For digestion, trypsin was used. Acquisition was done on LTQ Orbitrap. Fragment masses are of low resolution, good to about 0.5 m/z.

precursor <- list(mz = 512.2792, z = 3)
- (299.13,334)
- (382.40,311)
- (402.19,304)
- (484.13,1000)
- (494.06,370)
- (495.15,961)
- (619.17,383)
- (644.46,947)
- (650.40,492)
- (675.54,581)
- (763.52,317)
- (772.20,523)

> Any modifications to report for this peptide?
No, nothing to report.

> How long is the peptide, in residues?
A total of 13 residues.

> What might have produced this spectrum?
NAITSYLQELNIR
Certainty: 99%

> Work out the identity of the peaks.
299.13 b3, 382.40 b7²⁺, 402.19 y3, 619.17 y10²⁺, 644.46 y5, 650.40 b6, 675.54 y11²⁺, 763.52 b7, 772.20 y6

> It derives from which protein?
Os08g0339200 protein (Os08g0339200, Q6Z0F0), residues 296 to 308.